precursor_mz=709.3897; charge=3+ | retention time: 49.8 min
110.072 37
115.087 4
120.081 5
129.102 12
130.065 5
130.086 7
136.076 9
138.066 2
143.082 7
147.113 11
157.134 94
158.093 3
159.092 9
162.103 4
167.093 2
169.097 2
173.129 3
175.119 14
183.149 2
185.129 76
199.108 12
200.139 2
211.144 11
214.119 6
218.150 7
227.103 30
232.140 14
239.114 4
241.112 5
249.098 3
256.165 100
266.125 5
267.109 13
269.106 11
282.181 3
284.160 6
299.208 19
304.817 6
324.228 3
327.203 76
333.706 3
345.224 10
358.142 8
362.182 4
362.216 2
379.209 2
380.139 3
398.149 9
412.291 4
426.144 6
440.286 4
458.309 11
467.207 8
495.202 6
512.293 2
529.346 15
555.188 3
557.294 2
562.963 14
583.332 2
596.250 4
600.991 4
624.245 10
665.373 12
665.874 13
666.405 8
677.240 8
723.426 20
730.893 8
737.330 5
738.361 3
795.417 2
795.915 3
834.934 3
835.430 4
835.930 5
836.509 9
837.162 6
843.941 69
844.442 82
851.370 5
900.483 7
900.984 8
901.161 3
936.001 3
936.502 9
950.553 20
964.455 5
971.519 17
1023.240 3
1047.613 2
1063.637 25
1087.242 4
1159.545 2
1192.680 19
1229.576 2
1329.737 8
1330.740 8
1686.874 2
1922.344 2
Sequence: AIAAIPEMHELNIGHAIIGR
Chance of being right: 0.99
Mods: none; Molecular formula: C94H156N28O26S; Share of listed intensity explained: 82%; Cleavages seen: 17 of 19; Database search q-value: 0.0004; Source protein: Pyridoxine 5'-phosphate synthase (pdxJ, P0A795); Measured neutral mass: 2125.147 Da; Stretches of unproven order: A1-I2, E7-M8
Fragment matches: 175.119 (y1 +R) | 232.140 (y2 +G) | 345.224 (y3 +I) | 458.309 (y4 +I) | 529.346 (y5 +A) | 666.405 (y6 +H) | 333.706 (y6++) | 723.426 (y7 +G) | 362.216 (y7++) | 836.509 (y8 +I) | 950.553 (y9 +N) | 1063.637 (y10 +L) | 1192.680 (y11 +E) | 1329.737 (y12 +H) | 665.373 (y12++) | 795.417 (y14++ +EM) | 1686.874 (y15 +P) | 843.941 (y15++) | 900.483 (y16++ +I) | 936.001 (y17++ +A) | 971.519 (y18++ +A) | 185.129 (b2 +AI) | 256.165 (b3 +A) | 327.203 (b4 +A) | 440.286 (b5 +I) | 834.934 (b16++) | 158.093 (y1-NH3) | 835.430 (y15-NH3++) | 157.134 (a2) | 299.208 (a4) | 412.291 (a5) | 115.087 (internal AA-CO) | 143.082 (internal AA) | 183.149 (internal IP-CO) | 199.108 (internal PE-CO) | 211.144 (internal IP) | 227.103 (internal PE) | 239.114 (internal HE-CO) | 241.112 (internal MH-CO) | 249.098 (internal HE-H2O) | 266.125 (internal GHA) | 267.109 (internal HE) | 269.106 (internal MH) | 282.181 (internal AIP) | 358.142 (internal PEM) | 379.209 (internal IGHA) | 380.139 (internal EMH-H2O) | 398.149 (internal EMH) | 495.202 (internal PEMH) | 624.245 (internal PEMHE) | 737.330 (internal PEMHEL) | 110.072 (imm(H)) | 665.874 (y12++ M+1) | 795.915 (y14++ M+1) | 835.930 (y15-NH3++ M+1) | 844.442 (y15++ M+1) | 900.984 (y16++ M+1) | 1330.740 (y12 M+1)

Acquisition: The specimen is from Escherichia coli. The study develops a neural network (xiRT) to predict chromatographic retention times of crosslinked peptides and uses them to rescore crosslink identifications. Data come from a DSS-crosslinked E. coli lysate separated by SEC, SCX, hSAX and reversed-phase chromatography, and from a crosslinked Fanconi anaemia monoubiquitin ligase complex separated by SCX and reversed phase. E. coli K-12 lysate SEC-fractionated, crosslinked with DSS, pooled, reduced/alkylated, LysC/trypsin digested, SCX and hSAX fractionated; nano-RP C18 50 cm LC, Q Exactive HF (or Fusion Lumos), top10 stepped-HCD, precursors z=3-6. Sample details: strain: K-12 BW25113; material: cell lysate (soluble high molecular weight proteome); treatment: crosslinked with disuccinimidyl suberate; extract: SEC fractions pooled, SCX and hSAX fractionation; fraction: SCX 18, hSAX 10. Cleaved with trypsin.